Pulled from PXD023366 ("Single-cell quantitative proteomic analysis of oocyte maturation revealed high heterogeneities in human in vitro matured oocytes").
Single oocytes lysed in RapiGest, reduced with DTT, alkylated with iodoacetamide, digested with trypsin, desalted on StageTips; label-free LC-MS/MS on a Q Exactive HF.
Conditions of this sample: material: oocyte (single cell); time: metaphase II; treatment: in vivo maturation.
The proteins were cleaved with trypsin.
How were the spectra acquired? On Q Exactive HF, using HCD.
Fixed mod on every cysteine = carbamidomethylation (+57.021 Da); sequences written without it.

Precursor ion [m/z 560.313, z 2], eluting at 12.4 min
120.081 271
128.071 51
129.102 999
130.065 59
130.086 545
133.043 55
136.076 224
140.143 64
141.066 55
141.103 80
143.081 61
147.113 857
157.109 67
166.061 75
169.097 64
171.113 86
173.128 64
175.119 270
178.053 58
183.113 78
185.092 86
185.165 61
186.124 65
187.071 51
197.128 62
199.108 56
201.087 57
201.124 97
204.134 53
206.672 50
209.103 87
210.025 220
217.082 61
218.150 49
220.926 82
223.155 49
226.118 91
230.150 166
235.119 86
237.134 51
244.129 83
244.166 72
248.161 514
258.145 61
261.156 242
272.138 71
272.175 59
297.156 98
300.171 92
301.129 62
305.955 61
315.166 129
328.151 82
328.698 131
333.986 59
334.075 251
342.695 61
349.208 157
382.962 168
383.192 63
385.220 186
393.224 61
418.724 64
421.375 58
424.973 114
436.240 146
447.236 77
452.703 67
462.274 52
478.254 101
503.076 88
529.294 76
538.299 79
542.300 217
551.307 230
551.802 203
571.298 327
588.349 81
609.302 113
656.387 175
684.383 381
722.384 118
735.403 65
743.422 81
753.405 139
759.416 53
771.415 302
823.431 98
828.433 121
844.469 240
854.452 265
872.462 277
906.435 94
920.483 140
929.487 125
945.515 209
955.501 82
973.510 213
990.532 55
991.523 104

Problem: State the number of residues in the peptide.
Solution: The peptide has 9 residues.

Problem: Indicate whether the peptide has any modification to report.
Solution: None to report.

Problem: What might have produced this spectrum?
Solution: RVEWLSTTK
Estimated confidence: 0.99

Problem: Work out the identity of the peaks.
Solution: y1-H2O (129.102), y1-NH3 (130.086), y1 (147.113), y2-H2O (230.150), y2 (248.161), b5 2+ (342.695), y3 (349.208), b3 (385.220), y4 (436.240), b8-H2O 2+ (478.254), prec-H2O 2+ (551.307), prec-NH3 2+ (551.802), b4 (571.298), a5 (656.387), b5 (684.383), y6 (735.403), a6 (743.422), b6-H2O (753.405), b6 (771.415), a7 (844.469), b7-H2O (854.452), b7 (872.462), a8 (945.515), b8-H2O (955.501), b8 (973.510)